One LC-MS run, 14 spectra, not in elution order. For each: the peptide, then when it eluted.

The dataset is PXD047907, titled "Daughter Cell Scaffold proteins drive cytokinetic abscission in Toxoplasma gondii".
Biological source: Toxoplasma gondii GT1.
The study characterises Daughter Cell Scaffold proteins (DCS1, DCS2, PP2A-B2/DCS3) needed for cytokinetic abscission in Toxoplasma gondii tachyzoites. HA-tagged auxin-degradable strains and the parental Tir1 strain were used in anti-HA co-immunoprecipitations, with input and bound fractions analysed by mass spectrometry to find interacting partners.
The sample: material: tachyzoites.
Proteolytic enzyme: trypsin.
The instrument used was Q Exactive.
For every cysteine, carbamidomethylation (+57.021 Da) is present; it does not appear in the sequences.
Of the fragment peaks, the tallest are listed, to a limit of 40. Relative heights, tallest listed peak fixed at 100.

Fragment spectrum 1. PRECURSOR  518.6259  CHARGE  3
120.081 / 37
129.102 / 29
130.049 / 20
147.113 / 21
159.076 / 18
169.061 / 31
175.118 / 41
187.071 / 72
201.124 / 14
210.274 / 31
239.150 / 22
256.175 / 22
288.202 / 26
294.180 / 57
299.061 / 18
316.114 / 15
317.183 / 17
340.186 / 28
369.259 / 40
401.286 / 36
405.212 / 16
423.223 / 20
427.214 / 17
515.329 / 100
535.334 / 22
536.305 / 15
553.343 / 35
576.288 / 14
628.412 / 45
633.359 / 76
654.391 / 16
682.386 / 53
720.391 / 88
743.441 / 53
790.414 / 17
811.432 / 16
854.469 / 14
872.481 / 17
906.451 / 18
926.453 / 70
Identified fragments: b2-NH3++ = 120.081, y1+ = 175.118, b2-NH3+ = 239.150, b2+ = 256.175, y2+ = 288.202, b3+ = 369.259, y3+ = 401.286, internal-LPSE = 427.214, y4+ = 515.329, b5-H2O+ = 535.334, b5+ = 553.343, y5+ = 628.412, a6+ = 654.391, b6+ = 682.386, y6+ = 743.441, b7+ = 811.432, y7-H2O+ = 854.469, y7+ = 872.481, b8+ = 926.453
Top hit: VRLPSEEDLNLLR
Certainty: near certain, 99%
RT (min): 39.9

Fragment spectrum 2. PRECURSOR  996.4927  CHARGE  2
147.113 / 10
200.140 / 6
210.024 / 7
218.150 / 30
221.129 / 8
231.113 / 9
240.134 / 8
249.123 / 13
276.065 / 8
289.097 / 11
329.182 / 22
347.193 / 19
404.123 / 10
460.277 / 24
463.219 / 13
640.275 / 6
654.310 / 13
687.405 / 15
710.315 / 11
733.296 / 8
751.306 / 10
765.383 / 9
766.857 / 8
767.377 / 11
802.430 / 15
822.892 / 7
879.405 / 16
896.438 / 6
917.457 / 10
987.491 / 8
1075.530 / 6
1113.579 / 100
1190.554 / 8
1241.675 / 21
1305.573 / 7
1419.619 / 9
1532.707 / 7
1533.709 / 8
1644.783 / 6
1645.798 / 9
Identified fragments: y1+ = 147.113, y2-H2O+ = 200.140, y2+ = 218.150, a2+ = 221.129, b2-H2O+ = 231.113, b2+ = 249.123, internal-DC = 276.065, internal-CQ = 289.097, y3-H2O+ = 329.182, y3+ = 347.193, internal-DCQ = 404.123, y4+ = 460.277, b4+ = 463.219, internal-PVDDNI = 654.310, y6+ = 687.405, b12++ = 710.315, b6-H2O+ = 733.296, b6+ = 751.306, y13++ = 765.383, b13++ = 766.857, y7+ = 802.430, y14++ = 822.892, b7+ = 879.405, y8+ = 917.457, prec-H2O++ = 987.491, b9+ = 1075.530, y10+ = 1113.579, b10+ = 1190.554, y11+ = 1241.675, b11+ = 1305.573, b12+ = 1419.619, b13+ = 1532.707, b13+ isotope = 1533.709, y14+ = 1644.783, b14+ = 1645.798
Top hit: FTVDCQKPVDDNIIEAK
Certainty: near certain, 99%
RT (min): 32.4

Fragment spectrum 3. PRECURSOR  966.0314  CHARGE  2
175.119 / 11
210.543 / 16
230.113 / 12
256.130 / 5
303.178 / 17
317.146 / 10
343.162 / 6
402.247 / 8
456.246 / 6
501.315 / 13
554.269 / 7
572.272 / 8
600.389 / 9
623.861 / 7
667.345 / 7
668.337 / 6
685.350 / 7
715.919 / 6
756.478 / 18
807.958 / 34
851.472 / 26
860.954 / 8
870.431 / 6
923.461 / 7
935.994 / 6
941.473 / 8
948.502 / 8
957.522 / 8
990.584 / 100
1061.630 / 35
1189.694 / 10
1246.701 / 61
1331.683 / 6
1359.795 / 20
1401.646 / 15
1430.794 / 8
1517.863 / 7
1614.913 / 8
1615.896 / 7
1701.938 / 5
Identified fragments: y1+ = 175.119, b2+ = 230.113, internal-PSA = 256.130, y3+ = 303.178, b3+ = 317.146, internal-SPSA = 343.162, y4+ = 402.247, y5+ = 501.315, b6+ = 572.272, y6+ = 600.389, y13++ = 623.861, b7-H2O+ = 667.345, b7-NH3+ = 668.337, b7+ = 685.350, y15++ = 715.919, y8+ = 756.478, y17++ = 807.958, y18++ = 851.472, b9+ = 870.431, b10-H2O+ = 923.461, b10+ = 941.473, prec-NH3++ = 957.522, y10+ = 990.584, y11+ = 1061.630, y12+ = 1189.694, y13+ = 1246.701, b14+ = 1331.683, y14+ = 1359.795, y16+ = 1517.863, y17+ = 1614.913, y18+ = 1701.938
Top hit: TQSPSALGQAPHGVVVVGAR
Certainty: near certain, 99%
RT (min): 29.1

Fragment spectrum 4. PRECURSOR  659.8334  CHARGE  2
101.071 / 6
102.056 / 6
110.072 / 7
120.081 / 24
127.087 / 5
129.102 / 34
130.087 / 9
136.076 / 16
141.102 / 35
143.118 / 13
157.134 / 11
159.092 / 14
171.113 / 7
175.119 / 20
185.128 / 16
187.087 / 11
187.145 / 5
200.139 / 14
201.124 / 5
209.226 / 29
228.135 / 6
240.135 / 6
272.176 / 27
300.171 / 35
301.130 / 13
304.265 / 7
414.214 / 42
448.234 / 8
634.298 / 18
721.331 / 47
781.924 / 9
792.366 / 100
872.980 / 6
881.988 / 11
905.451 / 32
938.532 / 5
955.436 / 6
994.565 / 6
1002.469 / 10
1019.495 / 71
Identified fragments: imm E = 102.056, internal-IA-CO = 157.134, imm W = 159.092, y1+ = 175.119, internal-IA = 185.128, internal-NI-CO = 200.139, internal-NI = 228.135, a2+ = 272.176, b2+ = 300.171, internal-WN = 301.130, b3+ = 414.214, y3+ = 448.234, y5+ = 634.298, y6+ = 721.331, y7+ = 792.366, y8+ = 905.451, y9-NH3+ = 1002.469, y9+ = 1019.495
Top hit: LWNIASGECLR
Certainty: near certain, 99%
RT (min): 38.4

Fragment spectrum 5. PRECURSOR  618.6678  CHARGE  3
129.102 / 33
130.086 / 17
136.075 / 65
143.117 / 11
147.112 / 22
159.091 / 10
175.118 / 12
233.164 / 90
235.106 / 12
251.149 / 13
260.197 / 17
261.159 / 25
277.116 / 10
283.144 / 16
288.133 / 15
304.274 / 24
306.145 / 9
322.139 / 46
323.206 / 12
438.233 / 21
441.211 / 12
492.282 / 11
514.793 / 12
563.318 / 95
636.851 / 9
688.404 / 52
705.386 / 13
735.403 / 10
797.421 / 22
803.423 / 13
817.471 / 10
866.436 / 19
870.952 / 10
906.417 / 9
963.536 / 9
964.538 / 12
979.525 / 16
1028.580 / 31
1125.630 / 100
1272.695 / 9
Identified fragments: y1-H2O+ = 129.102, y1-NH3+ = 130.086, imm Y = 136.075, y1+ = 147.112, a2+ = 233.164, internal-FS = 235.106, y2+ = 260.197, b2+ = 261.159, internal-FSA-H2O = 288.133, internal-FSA = 306.145, internal-SAY = 322.139, internal-PPK = 323.206, internal-PPKD = 438.233, y4+ = 492.282, y9++ = 514.793, y10++ = 563.318, y11++ = 636.851, y6+ = 688.404, y14++ = 797.421, y7+ = 803.423, y15++ = 870.952, y9+ = 1028.580, y10+ = 1125.630, y11+ = 1272.695
Top hit: IFSAYFPPKDPVTMLK
Certainty: near certain, 99%
RT (min): 42.3

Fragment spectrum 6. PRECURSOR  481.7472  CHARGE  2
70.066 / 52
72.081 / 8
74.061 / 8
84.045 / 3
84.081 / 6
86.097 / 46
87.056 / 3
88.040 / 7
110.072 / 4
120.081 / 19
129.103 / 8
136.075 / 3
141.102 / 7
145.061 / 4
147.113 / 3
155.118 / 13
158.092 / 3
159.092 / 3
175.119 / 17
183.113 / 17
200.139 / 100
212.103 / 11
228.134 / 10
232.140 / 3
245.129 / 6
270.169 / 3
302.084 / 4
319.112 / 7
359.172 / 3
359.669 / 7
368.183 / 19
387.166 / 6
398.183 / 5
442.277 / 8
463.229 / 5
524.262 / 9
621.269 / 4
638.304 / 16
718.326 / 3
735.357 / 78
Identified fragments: imm P = 70.066, imm L/I = 86.097, a1+ = 87.056, imm Y = 136.075, y1-NH3+ = 158.092, imm W = 159.092, y1+ = 175.119, a2+ = 200.139, internal-PN = 212.103, b2+ = 228.134, y5-NH3++ = 359.669, y5++ = 368.183, internal-PNW = 398.183, y3+ = 524.262, y4+ = 638.304, y5-NH3+ = 718.326, y5+ = 735.357
Top hit: NIPNWYR
Certainty: very likely, 90%
RT (min): 31.3

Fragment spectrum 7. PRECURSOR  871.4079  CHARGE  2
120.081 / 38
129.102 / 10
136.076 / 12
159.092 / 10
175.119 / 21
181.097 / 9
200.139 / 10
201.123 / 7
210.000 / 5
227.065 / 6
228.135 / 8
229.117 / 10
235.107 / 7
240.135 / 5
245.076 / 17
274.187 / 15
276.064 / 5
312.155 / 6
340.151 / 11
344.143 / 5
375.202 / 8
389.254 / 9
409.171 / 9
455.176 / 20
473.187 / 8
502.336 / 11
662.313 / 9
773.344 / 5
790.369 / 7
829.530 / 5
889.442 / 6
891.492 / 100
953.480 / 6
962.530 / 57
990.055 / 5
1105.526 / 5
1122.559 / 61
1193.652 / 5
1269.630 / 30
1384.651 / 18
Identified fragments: imm F = 120.081, imm Y = 136.076, y1+ = 175.119, internal-DL-CO = 201.123, b2-H2O+ = 227.065, internal-DL = 229.117, b2+ = 245.076, b3-H2O+ = 340.151, internal-DLD = 344.143, y3+ = 389.254, b4-H2O+ = 455.176, b4+ = 473.187, y4+ = 502.336, y7+ = 891.492, y8+ = 962.530, y9-NH3+ = 1105.526, y9+ = 1122.559, y10+ = 1269.630, y11+ = 1384.651
Top hit: EDLDFCAPYEITLR
Certainty: near certain, 99%
RT (min): 48.5

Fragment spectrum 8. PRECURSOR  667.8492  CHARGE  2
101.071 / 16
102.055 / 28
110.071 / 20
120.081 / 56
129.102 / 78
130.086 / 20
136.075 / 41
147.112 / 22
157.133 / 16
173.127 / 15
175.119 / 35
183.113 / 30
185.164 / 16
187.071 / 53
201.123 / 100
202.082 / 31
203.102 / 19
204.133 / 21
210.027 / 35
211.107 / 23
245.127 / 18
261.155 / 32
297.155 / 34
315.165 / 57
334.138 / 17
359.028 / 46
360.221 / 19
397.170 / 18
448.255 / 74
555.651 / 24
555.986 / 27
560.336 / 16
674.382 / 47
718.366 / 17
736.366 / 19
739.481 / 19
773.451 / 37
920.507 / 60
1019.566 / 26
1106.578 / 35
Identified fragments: a1+ = 102.055, imm F = 120.081, y1-H2O+ = 129.102, y1-NH3+ = 130.086, y1+ = 147.112, a2+ = 201.123, b2-H2O+ = 211.107, y2+ = 261.155, internal-NSL-H2O = 297.155, internal-NSL = 315.165, internal-GEF = 334.138, y3+ = 360.221, b4-H2O+ = 397.170, y5+ = 560.336, y6+ = 674.382, y7+ = 773.451, y8+ = 920.507, y10+ = 1106.578
Top hit: EVGEFVNSLVNK
Certainty: near certain, 99%
RT (min): 39.9

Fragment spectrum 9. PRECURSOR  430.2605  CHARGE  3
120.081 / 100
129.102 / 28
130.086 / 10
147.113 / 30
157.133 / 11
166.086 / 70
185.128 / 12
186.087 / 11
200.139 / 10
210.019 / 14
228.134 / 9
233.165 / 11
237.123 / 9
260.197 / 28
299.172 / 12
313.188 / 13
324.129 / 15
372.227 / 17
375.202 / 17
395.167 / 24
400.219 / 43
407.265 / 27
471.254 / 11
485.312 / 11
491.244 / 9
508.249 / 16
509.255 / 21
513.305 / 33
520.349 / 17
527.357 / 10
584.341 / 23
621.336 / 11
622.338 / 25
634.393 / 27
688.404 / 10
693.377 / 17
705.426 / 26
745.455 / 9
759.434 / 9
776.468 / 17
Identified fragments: imm F = 120.081, y1-H2O+ = 129.102, y1-NH3+ = 130.086, y1+ = 147.113, internal-IA-CO = 157.133, internal-IA = 185.128, internal-AN = 186.087, internal-NL-CO = 200.139, internal-NL = 228.134, y2+ = 260.197, internal-ANL = 299.172, internal-NLF = 375.202, b4+ = 400.219, y3+ = 407.265, a5+ = 485.312, b5+ = 513.305, y4+ = 520.349, b6+ = 584.341, y5+ = 634.393, y6-NH3+ = 688.404, y6+ = 705.426, y7-NH3+ = 759.434, y7+ = 776.468
Top hit: DKGVIAANLFLK
Certainty: near certain, 99%
RT (min): 38.5

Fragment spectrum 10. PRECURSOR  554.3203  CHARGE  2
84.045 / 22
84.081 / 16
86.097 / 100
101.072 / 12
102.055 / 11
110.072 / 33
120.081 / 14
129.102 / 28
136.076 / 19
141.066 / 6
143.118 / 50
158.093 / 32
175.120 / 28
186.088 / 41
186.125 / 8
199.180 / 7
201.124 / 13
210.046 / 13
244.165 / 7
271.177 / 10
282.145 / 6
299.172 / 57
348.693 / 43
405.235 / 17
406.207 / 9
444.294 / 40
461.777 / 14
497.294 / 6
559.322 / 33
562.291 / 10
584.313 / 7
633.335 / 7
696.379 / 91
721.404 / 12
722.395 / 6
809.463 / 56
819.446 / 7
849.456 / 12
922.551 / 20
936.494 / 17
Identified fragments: imm L/I = 86.097, imm H = 110.072, a2+ = 158.093, y1+ = 175.120, b2+ = 186.088, a3+ = 271.177, b3-NH3+ = 282.145, b3+ = 299.172, y6++ = 348.693, y7++ = 405.235, y4+ = 444.294, y8++ = 461.777, y9++ = 497.294, y5+ = 559.322, y6+ = 696.379, y7+ = 809.463, y8+ = 922.551
Top hit: NALIHDGLVR
Certainty: near certain, 99%
RT (min): 25.1

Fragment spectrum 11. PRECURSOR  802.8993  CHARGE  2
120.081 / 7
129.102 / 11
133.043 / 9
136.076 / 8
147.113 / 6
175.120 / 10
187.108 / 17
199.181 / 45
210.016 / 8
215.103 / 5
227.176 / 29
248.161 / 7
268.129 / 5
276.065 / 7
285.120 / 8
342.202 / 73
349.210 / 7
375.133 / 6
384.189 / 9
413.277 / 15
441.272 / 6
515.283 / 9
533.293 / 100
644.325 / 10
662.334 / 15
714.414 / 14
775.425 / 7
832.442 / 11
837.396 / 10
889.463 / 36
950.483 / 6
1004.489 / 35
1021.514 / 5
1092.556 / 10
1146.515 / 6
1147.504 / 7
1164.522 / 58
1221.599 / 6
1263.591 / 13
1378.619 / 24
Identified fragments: y1-H2O+ = 129.102, imm C(cam) = 133.043, y1+ = 147.113, internal-DV-CO = 187.108, a2+ = 199.181, internal-DV = 215.103, b2+ = 227.176, y2+ = 248.161, internal-CD = 276.065, b3+ = 342.202, y3+ = 349.210, internal-DVC = 375.133, a4+ = 413.277, b4+ = 441.272, y5-H2O+ = 515.283, y5+ = 533.293, y6-H2O+ = 644.325, y6+ = 662.334, y7+ = 775.425, y8+ = 832.442, y9+ = 889.463, y10+ = 1004.489, y11-H2O+ = 1146.515, y11-NH3+ = 1147.504, y11+ = 1164.522, y12+ = 1263.591, y13+ = 1378.619
Top hit: LLDVCDGGLEPSTTK
Certainty: near certain, 99%
RT (min): 35.6

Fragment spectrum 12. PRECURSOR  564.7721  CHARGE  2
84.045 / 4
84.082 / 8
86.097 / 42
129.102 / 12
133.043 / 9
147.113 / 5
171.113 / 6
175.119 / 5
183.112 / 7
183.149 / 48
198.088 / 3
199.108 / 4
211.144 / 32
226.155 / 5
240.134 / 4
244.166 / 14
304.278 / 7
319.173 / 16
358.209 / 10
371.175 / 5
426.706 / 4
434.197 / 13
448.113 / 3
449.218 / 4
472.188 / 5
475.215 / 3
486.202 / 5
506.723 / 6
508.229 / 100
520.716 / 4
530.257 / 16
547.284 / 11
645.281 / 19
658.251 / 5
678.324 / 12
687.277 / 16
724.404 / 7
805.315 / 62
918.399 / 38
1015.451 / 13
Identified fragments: imm K-NH3 = 84.082, imm L/I = 86.097, y1-H2O+ = 129.102, imm C(cam) = 133.043, y1+ = 147.113, a2+ = 183.149, b2+ = 211.144, y2-H2O+ = 226.155, y2+ = 244.166, y3+ = 358.209, internal-PLC = 371.175, internal-CDGD = 448.113, internal-PLCD = 486.202, y9++ = 508.229, y5+ = 530.257, y6+ = 645.281, internal-PLCDGD = 658.251, y7+ = 805.315, y8+ = 918.399, y9+ = 1015.451
Top hit: IPLCDGDNPK
Certainty: near certain, 99%
RT (min): 22.5

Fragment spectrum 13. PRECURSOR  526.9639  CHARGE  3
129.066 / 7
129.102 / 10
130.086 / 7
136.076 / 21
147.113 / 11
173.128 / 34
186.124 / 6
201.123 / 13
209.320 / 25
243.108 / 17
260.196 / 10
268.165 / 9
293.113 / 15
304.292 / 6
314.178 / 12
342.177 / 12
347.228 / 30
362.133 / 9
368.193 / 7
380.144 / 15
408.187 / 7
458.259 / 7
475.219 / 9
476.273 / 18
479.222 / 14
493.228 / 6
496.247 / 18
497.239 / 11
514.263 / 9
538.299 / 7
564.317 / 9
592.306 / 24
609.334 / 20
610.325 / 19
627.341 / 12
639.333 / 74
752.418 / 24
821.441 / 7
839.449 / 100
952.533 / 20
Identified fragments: b2+ = 129.066, y1-H2O+ = 129.102, y1-NH3+ = 130.086, imm Y = 136.076, y1+ = 147.113, internal-IS-CO = 173.128, internal-IS = 201.123, b3+ = 243.108, y2+ = 260.196, internal-YE = 293.113, b4+ = 342.177, y3+ = 347.228, internal-YES-H2O = 362.133, internal-YES = 380.144, y4-H2O+ = 458.259, y4+ = 476.273, internal-SLYE = 493.228, b6-H2O+ = 496.247, b6-NH3+ = 497.239, b6+ = 514.263, b7-H2O+ = 609.334, b7-NH3+ = 610.325, b7+ = 627.341, y5+ = 639.333, y6+ = 752.418, y7-H2O+ = 821.441, y7+ = 839.449, y8+ = 952.533
Top hit: AGNVATLISLYESLK
Certainty: near certain, 99%
RT (min): 53.8

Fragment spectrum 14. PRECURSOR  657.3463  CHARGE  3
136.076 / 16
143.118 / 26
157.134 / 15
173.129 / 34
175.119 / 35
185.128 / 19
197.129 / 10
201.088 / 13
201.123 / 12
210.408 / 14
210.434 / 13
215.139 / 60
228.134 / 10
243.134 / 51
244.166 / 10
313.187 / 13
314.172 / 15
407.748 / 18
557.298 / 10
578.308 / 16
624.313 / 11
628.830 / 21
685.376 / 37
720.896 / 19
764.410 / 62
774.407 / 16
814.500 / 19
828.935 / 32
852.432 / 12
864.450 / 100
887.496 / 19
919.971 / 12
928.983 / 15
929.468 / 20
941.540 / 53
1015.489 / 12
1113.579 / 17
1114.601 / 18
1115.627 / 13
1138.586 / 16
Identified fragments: internal-AL-CO = 157.134, y1+ = 175.119, internal-AL = 185.128, internal-EA = 201.088, a2+ = 215.139, b2+ = 243.134, b3+ = 314.172, y6++ = 407.748, y9++ = 578.308, y10++ = 628.830, y11++ = 685.376, y12++ = 720.896, y13++ = 764.410, y6+ = 814.500, y14++ = 828.935, y15++ = 864.450, y16-H2O++ = 919.971, y16++ = 928.983, y9-NH3+ = 1138.586
Top hit: LEAESALTPEDLEQLRR
Certainty: near certain, 99%
RT (min): 37.7